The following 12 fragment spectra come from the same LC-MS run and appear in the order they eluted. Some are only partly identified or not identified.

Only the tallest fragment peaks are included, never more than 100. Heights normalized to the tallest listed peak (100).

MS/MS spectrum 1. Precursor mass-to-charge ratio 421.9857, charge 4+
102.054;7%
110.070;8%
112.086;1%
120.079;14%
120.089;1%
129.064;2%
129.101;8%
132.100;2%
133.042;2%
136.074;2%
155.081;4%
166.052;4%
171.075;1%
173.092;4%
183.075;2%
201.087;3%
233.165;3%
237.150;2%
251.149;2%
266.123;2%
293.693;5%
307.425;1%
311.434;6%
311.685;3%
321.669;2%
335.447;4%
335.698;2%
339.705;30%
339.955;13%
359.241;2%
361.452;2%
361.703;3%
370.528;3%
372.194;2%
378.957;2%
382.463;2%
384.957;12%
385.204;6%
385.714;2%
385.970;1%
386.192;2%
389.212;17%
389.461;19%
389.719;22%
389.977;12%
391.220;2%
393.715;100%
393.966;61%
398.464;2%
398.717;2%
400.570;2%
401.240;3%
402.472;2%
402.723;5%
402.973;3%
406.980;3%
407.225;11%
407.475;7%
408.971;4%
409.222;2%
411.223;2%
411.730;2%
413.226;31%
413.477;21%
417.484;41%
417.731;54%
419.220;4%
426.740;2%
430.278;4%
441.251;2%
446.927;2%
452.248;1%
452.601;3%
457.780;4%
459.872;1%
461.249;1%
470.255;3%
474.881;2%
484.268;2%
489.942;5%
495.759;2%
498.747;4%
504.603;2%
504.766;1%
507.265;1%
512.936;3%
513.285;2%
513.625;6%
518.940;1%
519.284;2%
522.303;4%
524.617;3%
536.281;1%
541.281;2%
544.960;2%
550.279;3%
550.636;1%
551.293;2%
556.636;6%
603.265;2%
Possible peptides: {"EAERREKAERAARL": "very likely"}
PTMs: none
Theoretical neutral mass: 1683.9129 Da
Bonds covered: 9 of 13
Taxon: Homo sapiens
Interpreted peaks: a1 (102.054), immonium R-NH3 (112.086), y1 (132.100), a2 (173.092), b2-H2O (183.075), b2 (201.087), y5++ (293.693), b5++ (321.669), y11++++ (339.705), y11++++ iso1 (339.955), y3 (359.241), b6++ (386.192), y10+++ (400.570), parent-H2O++++ (417.484), parent-NH3++++ (417.731), b10+++ (419.220), y4 (430.278), y11+++ (452.601), y8++ (457.780), y9++ (522.303), b9++ (550.279)

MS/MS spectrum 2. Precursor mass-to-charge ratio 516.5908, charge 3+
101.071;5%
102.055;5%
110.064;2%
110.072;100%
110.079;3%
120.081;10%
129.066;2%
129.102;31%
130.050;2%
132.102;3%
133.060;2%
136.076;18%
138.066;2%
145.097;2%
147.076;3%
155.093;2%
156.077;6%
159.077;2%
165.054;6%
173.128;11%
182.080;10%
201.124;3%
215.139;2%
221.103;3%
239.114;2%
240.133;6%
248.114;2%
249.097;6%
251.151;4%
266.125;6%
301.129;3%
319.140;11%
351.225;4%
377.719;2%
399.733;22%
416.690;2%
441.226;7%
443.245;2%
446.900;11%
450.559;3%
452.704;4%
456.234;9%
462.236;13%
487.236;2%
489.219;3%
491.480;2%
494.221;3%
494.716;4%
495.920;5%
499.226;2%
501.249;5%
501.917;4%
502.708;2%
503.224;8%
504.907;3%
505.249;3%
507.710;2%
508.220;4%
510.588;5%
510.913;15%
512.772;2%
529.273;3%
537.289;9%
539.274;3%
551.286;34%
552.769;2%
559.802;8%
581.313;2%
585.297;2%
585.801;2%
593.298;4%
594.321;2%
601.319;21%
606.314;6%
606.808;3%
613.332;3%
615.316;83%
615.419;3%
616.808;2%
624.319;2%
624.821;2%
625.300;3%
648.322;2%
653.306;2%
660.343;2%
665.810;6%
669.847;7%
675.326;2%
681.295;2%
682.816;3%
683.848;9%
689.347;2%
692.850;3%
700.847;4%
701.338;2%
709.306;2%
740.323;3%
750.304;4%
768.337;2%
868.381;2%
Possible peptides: {"TVVRRAN[Deamidated]SSEQHY": "very likely"}
PTMs: deamidation on N7
Theoretical neutral mass: 1546.7488 Da
Bonds covered: 6 of 12
Taxon: Homo sapiens
Interpreted peaks: immonium Q (101.071), immonium E (102.055), immonium H (110.072), immonium Y (136.076), a2 (173.128), y1 (182.080), b2 (201.124), internal QH (266.125), y2-H2O (301.129), y2 (319.140), b7++ (399.733), b8++ (443.245), parent-H2O+++ (510.588), parent-NH3+++ (510.913), b10++ (551.286), b11-H2O++ (606.314), b11-NH3++ (606.808), b11++ (615.316), y11-NH3++ (665.810), b12-NH3++ (675.326), b12++ (683.848), y6 (750.304)

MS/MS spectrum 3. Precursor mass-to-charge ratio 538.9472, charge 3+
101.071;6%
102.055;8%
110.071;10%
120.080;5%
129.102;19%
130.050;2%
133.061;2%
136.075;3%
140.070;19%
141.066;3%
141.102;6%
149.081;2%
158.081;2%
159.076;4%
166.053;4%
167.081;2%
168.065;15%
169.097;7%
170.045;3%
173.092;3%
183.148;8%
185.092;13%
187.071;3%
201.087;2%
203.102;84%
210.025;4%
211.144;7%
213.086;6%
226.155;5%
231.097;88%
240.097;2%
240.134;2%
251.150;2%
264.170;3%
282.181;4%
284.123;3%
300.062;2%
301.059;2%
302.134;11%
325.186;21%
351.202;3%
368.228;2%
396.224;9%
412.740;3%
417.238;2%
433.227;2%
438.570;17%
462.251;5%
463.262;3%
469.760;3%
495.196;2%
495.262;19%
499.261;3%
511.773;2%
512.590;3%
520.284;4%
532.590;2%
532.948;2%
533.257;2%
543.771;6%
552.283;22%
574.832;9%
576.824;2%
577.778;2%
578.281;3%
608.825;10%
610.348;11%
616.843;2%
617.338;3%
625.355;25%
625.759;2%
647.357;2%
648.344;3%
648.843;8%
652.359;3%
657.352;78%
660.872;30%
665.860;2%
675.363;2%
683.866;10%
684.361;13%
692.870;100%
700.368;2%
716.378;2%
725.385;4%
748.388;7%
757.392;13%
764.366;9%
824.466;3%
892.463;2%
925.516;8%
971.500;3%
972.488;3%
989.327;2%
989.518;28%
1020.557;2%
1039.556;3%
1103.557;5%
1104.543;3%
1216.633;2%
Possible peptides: {"TEAPLNPKANREKM[Oxidation]": "near certain"}
PTMs: oxidation on M14
Theoretical neutral mass: 1613.8195 Da
Bonds covered: 9 of 13
Interpreted peaks: immonium E (102.055), internal AP-CO (141.102), y1 (166.053), internal AP (169.097), internal EA-CO (173.092), internal PL-CO (183.148), internal EA (201.087), a2 (203.102), internal PL (211.144), b2-H2O (213.086), internal PK (226.155), b2 (231.097), internal APL (282.181), b3-H2O (284.123), b3 (302.134), internal PLN (325.186), internal APLN (396.224), y11+++ (438.570), y12+++ (462.251), y8-CH4SO++ (463.262), y8++ (495.262), y9-CH4SO++ (520.284), parent-H2O+++ (532.948), y9-NH3++ (543.771), y9++ (552.283), y10-CH4SO++ (576.824), y10++ (608.825), y11-CH4SO++ (625.355), y11-H2O++ (648.344), y11-NH3++ (648.843), y11++ (657.352), y12-CH4SO++ (660.872), y12-H2O++ (683.866), y12-NH3++ (684.361), y12++ (692.870), y6-CH4SO (700.368), y13-H2O++ (748.388), y13++ (757.392), y6 (764.366), y7 (892.463), y8-CH4SO (925.516), y8-H2O (971.500), y8-NH3 (972.488), y8 (989.518), y9-CH4SO (1039.556), y9 (1103.557), y10 (1216.633)

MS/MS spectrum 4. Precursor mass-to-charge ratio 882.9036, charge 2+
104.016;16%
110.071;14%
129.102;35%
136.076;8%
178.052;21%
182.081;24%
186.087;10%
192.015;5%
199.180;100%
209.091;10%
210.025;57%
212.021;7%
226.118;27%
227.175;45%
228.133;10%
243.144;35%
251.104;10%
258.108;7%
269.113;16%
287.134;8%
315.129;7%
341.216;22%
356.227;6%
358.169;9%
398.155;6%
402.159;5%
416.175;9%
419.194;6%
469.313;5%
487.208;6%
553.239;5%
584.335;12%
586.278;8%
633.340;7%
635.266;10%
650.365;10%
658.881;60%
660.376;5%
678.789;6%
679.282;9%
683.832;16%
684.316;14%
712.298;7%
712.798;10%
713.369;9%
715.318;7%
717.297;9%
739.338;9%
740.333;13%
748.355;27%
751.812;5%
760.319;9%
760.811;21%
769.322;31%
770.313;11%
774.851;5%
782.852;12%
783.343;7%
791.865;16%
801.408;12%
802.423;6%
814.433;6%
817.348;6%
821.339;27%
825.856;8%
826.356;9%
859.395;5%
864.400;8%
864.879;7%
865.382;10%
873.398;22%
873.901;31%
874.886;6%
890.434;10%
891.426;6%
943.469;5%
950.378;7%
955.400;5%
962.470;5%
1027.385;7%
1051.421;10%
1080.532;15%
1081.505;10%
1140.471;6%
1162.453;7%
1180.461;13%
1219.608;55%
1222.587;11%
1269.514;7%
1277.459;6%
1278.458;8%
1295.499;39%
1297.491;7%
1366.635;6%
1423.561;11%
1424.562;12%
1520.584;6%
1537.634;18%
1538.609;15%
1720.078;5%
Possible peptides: {"LINKDETEHTGQESY as its M+1 isotope": "very likely"}
PTMs: none
Theoretical neutral mass: 1762.8010 Da
Bonds covered: 12 of 14
Interpreted peaks: immonium H (110.071), immonium Y (136.076), y1 (182.081), internal GQ (186.087), a2 (199.180), b2 (227.175), internal IN (228.133), internal NK (243.144), y2-H2O (251.104), internal QE (258.108), y2 (269.113), internal TGQ (287.134), internal GQE (315.129), b3 (341.216), internal INK (356.227), internal NKD (358.169), y3 (398.155), internal GQES (402.159), internal TGQE (416.175), b4 (469.313), b5 (584.335), b12++ (683.832), y12++ (712.298), y12++ iso1 (712.798), b6 (713.369), b13-H2O++ (739.338), b13++ (748.355), y13-H2O++ (760.319), y13-NH3++ (760.811), y13++ (769.322), b14-H2O++ (782.852), b14-NH3++ (783.343), b14++ (791.865), b7 (814.433), y14-NH3++ (817.348), y7 (821.339), y14++ (825.856), y14++ iso1 (826.356), parent-H2O++ (873.398), parent-NH3++ (873.901), b8 (943.469), y8 (950.378), y9 (1051.421), b9 (1080.532), y10-H2O (1162.453), y10 (1180.461), y11-NH3 (1278.458), y11 (1295.499), b12 (1366.635), y13-NH3 (1520.584), y13 (1537.634)

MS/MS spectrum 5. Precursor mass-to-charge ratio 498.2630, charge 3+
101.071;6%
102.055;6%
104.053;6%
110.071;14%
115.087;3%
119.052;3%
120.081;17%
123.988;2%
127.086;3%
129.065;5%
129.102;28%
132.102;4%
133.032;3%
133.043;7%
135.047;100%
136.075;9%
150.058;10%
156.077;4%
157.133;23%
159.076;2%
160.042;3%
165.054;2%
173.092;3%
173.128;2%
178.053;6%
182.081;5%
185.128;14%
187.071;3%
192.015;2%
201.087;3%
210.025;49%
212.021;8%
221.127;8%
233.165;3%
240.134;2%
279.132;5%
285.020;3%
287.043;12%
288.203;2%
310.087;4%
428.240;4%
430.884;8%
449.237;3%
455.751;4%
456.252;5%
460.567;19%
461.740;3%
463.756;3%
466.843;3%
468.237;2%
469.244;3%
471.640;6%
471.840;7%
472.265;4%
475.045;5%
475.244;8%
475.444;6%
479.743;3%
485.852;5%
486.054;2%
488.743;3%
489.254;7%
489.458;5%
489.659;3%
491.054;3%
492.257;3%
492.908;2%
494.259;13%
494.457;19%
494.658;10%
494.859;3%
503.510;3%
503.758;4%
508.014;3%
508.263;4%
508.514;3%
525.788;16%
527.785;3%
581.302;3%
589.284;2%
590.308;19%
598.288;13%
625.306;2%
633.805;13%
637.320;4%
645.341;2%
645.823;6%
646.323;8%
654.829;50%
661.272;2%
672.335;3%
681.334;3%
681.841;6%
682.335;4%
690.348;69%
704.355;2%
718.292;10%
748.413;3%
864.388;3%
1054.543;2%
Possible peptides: {"LAEEKREGYERL": "near certain"}
PTMs: none
Theoretical neutral mass: 1491.7682 Da
Bonds covered: 7 of 11
Taxon: Homo sapiens
Interpreted peaks: immonium E (102.055), y1 (132.102), immonium Y (136.075), a2 (157.133), b2 (185.128), y2 (288.203), y11+++ (460.567), y7++ (461.740), parent-H2O+++ (492.257), y8++ (525.788), y9-H2O++ (581.302), y9++ (590.308), y10-H2O++ (645.823), y10-NH3++ (646.323), y10++ (654.829), b11-H2O++ (672.335), y11++ (690.348)

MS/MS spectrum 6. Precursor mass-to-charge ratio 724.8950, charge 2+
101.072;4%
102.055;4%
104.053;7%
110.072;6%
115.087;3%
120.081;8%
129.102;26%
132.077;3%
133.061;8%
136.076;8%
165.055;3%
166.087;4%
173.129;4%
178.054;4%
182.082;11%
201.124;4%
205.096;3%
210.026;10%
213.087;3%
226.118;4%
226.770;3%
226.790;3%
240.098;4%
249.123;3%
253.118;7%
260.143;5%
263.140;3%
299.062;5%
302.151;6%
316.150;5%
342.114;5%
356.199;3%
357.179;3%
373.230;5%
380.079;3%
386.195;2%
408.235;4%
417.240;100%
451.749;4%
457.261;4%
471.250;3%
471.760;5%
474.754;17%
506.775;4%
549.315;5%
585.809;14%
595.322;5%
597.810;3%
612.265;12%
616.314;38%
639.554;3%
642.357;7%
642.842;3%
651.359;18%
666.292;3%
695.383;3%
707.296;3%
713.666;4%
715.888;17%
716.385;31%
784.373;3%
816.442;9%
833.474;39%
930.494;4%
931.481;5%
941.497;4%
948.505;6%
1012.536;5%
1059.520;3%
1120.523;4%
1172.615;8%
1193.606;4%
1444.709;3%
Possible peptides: {"MKLQN[Deamidated]QRGGRIF": "near certain"}
PTMs: deamidation on N5
Theoretical neutral mass: 1447.7718 Da
Bonds covered: 7 of 11
Taxon: Homo sapiens
Interpreted peaks: immonium Q (101.072), immonium M (104.053), immonium F (120.081), y1 (166.087), b2 (260.143), b3-NH3 (356.199), internal LQN[Deamidated] (357.179), b3 (373.230), y7++ (417.240), y8++ (474.754), y5 (549.315), b10++ (585.809), y10++ (595.322), b5 (616.314), b11++ (642.357), parent-H2O++ (715.888), parent-NH3++ (716.385), y7-NH3 (816.442), y7 (833.474), y8-NH3 (931.481), y8 (948.505), y9-NH3 (1059.520), y10-NH3 (1172.615)

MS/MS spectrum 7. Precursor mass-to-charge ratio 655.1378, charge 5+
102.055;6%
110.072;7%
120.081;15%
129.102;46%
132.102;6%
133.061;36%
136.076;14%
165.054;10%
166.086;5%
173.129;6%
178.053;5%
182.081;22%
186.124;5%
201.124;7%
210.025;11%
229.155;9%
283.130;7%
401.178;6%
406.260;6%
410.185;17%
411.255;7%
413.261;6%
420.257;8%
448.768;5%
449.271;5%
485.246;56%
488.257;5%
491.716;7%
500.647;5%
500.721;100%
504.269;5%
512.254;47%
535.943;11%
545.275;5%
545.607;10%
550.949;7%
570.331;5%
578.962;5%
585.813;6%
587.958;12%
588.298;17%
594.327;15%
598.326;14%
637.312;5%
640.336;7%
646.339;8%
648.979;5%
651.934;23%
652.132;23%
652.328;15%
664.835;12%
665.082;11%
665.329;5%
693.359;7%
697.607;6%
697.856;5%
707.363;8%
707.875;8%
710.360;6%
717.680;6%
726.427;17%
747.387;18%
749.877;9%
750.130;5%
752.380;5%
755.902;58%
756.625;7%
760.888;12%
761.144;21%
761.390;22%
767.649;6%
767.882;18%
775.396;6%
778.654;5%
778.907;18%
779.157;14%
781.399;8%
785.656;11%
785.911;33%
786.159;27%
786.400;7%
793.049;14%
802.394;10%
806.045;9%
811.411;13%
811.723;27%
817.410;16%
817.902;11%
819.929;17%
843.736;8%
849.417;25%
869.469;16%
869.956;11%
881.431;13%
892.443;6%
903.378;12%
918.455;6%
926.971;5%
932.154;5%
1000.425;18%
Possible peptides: {"NVRDIKIGPEC[Carbamidomethyl]HDVQPPEGRSRDGLLTVN": "very likely"}
PTMs: carbamidomethylation on C11
Theoretical neutral mass: 3270.6528 Da
Bonds covered: 11 of 28
Taxon: Homo sapiens
Interpreted peaks: immonium E (102.055), immonium H (110.072), y1 (133.061), a2 (186.124), b7-H2O++ (411.255), b7++ (420.257), b8++ (448.768), b8++ iso1 (449.271), b4 (485.246), y14+++ (504.269), b13+++ (512.254), b14+++ (545.275), b14+++ iso1 (545.607), a5 (570.331), y11-NH3++ (585.813), b15+++ (587.958), b15+++ iso1 (588.298), y11++ (594.327), b5 (598.326), b12++ (710.360), b6 (726.427), y14-NH3++ (747.387), y14++ (755.902), b13++ (767.882), y15-NH3++ (811.411), y22+++ (811.723), b14++ (817.410), y15++ (819.929), y23+++ (849.417), y16++ (869.469), b15++ (881.431), y17-NH3++ (918.455), y17++ (926.971)

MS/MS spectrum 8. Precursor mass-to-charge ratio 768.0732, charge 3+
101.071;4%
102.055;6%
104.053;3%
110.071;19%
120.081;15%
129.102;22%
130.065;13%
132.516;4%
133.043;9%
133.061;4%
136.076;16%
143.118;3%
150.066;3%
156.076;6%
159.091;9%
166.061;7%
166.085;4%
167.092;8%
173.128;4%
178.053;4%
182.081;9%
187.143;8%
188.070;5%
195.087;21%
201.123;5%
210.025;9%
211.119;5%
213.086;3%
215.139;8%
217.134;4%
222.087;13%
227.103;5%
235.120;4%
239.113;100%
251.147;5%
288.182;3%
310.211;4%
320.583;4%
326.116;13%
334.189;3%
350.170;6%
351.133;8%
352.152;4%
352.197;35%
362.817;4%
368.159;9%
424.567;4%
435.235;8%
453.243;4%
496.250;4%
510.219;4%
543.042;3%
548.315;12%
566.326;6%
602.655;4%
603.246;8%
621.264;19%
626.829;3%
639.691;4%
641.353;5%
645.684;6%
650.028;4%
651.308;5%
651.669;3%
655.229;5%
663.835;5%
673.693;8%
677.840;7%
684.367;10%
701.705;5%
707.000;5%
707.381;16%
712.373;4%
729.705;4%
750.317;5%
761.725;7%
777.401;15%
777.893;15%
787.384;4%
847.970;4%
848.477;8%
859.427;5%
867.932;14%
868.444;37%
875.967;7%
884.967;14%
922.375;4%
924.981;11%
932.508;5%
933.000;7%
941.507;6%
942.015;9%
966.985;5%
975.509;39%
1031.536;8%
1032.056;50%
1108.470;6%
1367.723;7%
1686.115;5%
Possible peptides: {"THITIPESLRQ[Deamidated]GKVEDKWY as its M+1 isotope": "toss-up", "THITIPESLRQGKVEDKWY as its M+2 isotope": "toss-up"}
Taxon: Homo sapiens
Interpreted peaks (first sequence): immonium E (102.055), immonium H (110.071), immonium Y (136.076), immonium W (159.091), internal SL-CO (173.128), y1 (182.081), internal IT-CO (187.143), internal SL (201.123), a2 (211.119), internal IT (215.139), internal PE (227.103), b2 (239.113), internal HI (251.147), b3-H2O (334.189), b3 (352.197), y2 (368.159), b4-H2O (435.235), b4 (453.243), y3 (496.250), b5-H2O (548.315), b5 (566.326), parent-H2O+++ (761.725), y14-H2O++ (859.427), y14++ (868.444), y15++ (924.981), y16-NH3++ (966.985), y16++ (975.509), y17++ (1032.056)

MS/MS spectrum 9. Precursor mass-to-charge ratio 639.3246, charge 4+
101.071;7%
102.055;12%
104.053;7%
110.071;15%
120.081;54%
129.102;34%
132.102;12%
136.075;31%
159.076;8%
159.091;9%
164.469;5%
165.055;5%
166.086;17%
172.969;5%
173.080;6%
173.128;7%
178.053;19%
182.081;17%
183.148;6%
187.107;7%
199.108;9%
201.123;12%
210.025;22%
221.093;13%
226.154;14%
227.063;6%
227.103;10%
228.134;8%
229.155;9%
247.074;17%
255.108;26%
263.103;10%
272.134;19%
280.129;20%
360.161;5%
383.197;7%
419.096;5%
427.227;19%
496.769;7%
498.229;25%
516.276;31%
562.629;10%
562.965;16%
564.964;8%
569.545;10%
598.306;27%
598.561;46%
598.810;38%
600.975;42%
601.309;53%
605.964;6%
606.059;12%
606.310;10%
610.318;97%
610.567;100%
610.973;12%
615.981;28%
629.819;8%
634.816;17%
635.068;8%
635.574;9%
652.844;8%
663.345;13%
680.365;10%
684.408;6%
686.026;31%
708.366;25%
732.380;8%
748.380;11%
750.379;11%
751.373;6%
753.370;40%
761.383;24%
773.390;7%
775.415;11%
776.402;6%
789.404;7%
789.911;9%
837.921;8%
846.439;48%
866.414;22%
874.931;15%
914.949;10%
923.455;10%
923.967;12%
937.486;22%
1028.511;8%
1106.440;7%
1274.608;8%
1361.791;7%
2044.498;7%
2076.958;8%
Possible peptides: {"DRPEPLPPGWERRVDNMGRIY as its M+1 isotope": "very likely"}
PTMs: none
Theoretical neutral mass: 2552.2707 Da
Bonds covered: 9 of 20
Taxon: Homo sapiens
Interpreted peaks: immonium E (102.055), immonium M (104.053), immonium Y (136.075), immonium W (159.091), y1 (182.081), b2-NH3 (255.108), b2 (272.134), y10+++ (427.227), b4 (498.229), b14+++ (562.629), b14+++ iso1 (562.965), b15+++ (600.975), b15+++ iso1 (601.309), y20++++ (610.318), y20++++ iso1 (610.567), y15+++ (615.981), parent-NH3++++ (634.816), parent-NH3++++ iso1 (635.068), a6 (680.365), y17+++ (686.026), b6 (708.366), y6 (753.370), y19+++ (761.383), y14-NH3++ (866.414), y14++ (874.931), y15-NH3++ (914.949), y15++ (923.455), y17++ (1028.511), b11 (1274.608)

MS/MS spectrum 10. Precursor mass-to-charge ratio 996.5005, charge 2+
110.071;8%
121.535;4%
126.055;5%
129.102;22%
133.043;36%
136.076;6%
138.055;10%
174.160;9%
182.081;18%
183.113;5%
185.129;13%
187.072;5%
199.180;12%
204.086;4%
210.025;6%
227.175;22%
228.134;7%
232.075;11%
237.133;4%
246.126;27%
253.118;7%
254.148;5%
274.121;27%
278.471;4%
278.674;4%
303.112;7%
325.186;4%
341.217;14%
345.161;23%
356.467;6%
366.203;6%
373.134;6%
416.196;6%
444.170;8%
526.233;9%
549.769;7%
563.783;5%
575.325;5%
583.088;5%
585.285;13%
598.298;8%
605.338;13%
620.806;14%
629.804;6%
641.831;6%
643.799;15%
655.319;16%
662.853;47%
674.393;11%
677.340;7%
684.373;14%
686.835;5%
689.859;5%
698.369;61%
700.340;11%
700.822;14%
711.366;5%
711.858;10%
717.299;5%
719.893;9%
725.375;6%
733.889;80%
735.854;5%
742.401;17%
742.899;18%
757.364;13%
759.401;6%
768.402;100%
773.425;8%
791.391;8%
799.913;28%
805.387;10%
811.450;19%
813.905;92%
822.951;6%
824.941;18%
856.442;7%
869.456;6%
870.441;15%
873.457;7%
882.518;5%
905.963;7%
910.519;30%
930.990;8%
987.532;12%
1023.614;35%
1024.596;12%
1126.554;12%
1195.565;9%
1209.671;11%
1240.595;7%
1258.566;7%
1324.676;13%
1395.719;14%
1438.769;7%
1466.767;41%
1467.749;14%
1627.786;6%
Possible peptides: {"ILNPHVHVIGEDAAC[Carbamidomethyl]IAY": "near certain"}
PTMs: carbamidomethylation on C15
Theoretical neutral mass: 1990.9935 Da
Bonds covered: 14 of 17
Interpreted peaks: immonium H (110.071), immonium C(cam) (133.043), immonium Y (136.076), y1 (182.081), internal IA (185.129), internal GE (187.072), a2 (199.180), b2 (227.175), internal LN (228.134), internal AC[Carbamidomethyl] (232.075), internal HV (237.133), internal C[Carbamidomethyl]I-CO (246.126), y2 (253.118), internal C[Carbamidomethyl]I (274.121), internal AAC[Carbamidomethyl] (303.112), internal LNP (325.186), b3 (341.217), internal AC[Carbamidomethyl]I (345.161), y3 (366.203), internal GEDA (373.134), internal AAC[Carbamidomethyl]I (416.196), y4 (526.233), b5 (575.325), b11++ (605.338), b12++ (662.853), b6 (674.393), b13-NH3++ (689.859), b13++ (698.369), y13-H2O++ (700.340), b14-NH3++ (725.375), b14++ (733.889), b15-NH3++ (805.387), b7 (811.450), b15++ (813.905), b16++ (870.441), b17++ (905.963), b8 (910.519), b9 (1023.614), b11 (1209.671), b12 (1324.676), b13 (1395.719), a14 (1438.769), b14 (1466.767)

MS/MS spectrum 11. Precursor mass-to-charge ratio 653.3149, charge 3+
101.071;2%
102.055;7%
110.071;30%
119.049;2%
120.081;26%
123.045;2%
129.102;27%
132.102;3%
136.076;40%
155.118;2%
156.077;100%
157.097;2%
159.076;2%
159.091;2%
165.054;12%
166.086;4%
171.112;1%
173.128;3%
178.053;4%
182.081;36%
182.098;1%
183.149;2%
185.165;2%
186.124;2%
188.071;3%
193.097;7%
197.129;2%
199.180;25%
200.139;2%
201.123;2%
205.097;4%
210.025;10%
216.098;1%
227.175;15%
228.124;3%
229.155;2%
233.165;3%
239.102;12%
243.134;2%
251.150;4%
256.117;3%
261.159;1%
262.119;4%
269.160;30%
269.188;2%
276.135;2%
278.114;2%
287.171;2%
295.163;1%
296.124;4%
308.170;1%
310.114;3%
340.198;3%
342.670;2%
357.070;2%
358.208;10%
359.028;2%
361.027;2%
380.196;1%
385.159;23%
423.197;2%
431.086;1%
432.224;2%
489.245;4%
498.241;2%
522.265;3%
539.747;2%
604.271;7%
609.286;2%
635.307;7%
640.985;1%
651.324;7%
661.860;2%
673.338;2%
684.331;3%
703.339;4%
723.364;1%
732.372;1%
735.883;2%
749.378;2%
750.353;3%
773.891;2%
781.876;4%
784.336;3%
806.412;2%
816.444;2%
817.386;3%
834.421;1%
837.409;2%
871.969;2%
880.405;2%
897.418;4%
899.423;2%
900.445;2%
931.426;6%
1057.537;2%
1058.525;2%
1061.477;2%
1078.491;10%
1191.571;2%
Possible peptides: {"SAKAPNDFNLKDFNVGGY as its M+1 isotope": "toss-up", "SAKAPNDFNLKDFN[Deamidated]VGGY": "long shot"}
Interpreted peaks (first sequence): immonium F (120.081), immonium Y (136.076), b2 (159.076), y1 (182.081), y2 (239.102), b3-H2O (269.160), y3-H2O (278.114), b3 (287.171), y3 (296.124), b4-H2O (340.198), b7++ (342.670), b4 (358.208), y9-NH3++ (498.241), b12++ (651.324), b7 (684.331), b14++ (781.876), y8 (899.423), b10 (1058.525)

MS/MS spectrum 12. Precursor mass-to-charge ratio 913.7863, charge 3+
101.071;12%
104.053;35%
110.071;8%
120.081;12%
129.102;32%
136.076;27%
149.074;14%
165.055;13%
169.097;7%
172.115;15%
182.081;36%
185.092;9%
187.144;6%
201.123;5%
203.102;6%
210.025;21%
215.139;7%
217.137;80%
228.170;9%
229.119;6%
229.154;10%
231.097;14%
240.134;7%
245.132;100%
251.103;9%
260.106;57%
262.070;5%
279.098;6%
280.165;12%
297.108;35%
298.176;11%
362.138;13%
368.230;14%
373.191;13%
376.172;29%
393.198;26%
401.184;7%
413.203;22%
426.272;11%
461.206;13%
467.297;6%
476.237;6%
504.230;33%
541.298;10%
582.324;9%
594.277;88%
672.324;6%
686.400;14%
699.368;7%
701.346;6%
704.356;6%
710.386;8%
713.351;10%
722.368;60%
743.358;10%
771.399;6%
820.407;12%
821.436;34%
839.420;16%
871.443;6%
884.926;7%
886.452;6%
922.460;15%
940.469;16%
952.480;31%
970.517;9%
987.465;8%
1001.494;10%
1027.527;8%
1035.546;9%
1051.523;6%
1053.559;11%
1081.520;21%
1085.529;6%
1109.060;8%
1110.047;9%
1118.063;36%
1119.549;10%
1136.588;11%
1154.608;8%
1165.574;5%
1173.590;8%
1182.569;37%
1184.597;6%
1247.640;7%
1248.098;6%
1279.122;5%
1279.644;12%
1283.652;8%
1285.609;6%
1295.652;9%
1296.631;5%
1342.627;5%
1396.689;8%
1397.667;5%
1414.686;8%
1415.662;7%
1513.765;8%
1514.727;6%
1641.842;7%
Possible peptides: {"MLMQPAAKVDQETLTEMVKPSIDY as its M+1 isotope": "near certain"}
PTMs: none
Theoretical neutral mass: 2737.3377 Da
Bonds covered: 17 of 23
Taxon: Homo sapiens
Interpreted peaks: immonium Q (101.071), immonium M (104.053), immonium Y (136.076), internal PA (169.097), y1 (182.081), internal PS (185.092), internal TL-CO (187.144), internal SI (201.123), internal ET-CO (203.102), internal TL (215.139), a2 (217.137), internal KV (228.170), internal ID (229.119), internal ET (231.097), internal PAA (240.134), b2 (245.132), internal MQ (260.106), y2-H2O (279.098), internal PSI-H2O (280.165), y2 (297.108), internal PSI (298.176), internal TEM (362.138), internal PAAK (368.230), internal LMQ (373.191), b3 (376.172), internal PSID (413.203), internal KPSI (426.272), internal TEMV (461.206), internal PAAKV (467.297), a4 (476.237), b4 (504.230), internal PAAKVD (582.324), y5 (594.277), b6 (672.324), y6-H2O (704.356), b13-H2O++ (713.351), y6 (722.368), b7 (743.358), b15-H2O++ (820.407), y7 (821.436), b8 (871.443), y15++ (884.926), y8 (952.480), b9 (970.517), y9 (1081.520), y20-H2O++ (1109.060), y20++ (1118.063), y21-NH3++ (1173.590), y10 (1182.569), b23++ (1279.122), y11 (1295.652), y12 (1396.689)

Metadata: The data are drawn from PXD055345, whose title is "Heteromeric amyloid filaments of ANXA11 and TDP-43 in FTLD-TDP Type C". Organism of origin: Homo sapiens. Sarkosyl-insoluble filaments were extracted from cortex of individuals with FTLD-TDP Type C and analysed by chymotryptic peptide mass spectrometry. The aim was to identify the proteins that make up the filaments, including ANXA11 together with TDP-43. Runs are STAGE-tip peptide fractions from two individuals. Sample conditions: material: prefrontal cortex, sarkosyl-insoluble filament extract; clinical group: FTLD-TDP type C; extract: sarkosyl-insoluble, chymotrypsin digest; fraction: 1. Digestion protease: chymotrypsin. Fragment spectra were generated by HCD and measured on Q Exactive Plus.